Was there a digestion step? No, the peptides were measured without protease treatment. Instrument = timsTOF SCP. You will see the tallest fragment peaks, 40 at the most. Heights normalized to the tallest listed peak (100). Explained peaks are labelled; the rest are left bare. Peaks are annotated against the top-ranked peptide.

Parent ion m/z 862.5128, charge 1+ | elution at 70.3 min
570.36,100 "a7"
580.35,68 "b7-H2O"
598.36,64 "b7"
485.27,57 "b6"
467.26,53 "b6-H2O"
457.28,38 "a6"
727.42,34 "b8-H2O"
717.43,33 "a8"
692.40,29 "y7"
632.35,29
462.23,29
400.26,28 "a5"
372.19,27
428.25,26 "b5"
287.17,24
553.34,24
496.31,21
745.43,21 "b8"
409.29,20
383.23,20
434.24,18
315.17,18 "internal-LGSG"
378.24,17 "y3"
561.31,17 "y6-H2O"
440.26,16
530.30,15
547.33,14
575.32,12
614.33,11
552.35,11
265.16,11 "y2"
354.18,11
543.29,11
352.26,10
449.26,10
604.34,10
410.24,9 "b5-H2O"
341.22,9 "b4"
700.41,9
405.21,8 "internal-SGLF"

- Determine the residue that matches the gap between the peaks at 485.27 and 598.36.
  With a residue mass of 113.08, leucine or isoleucine (L/I) matches the gap of 113.09.

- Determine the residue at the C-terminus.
  Valine, i.e. V.

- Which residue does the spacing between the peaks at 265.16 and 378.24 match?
  The difference is 113.08, which corresponds to leucine or isoleucine (L/I), residue mass 113.08.

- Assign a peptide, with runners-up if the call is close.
  - GLLGSGLFV: 90%
- GLSNILFV: 10%
The evidence is split between these peptides.

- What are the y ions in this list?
  y2, y3 and y7.

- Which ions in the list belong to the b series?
  b4, b5, b6, b7 and b8.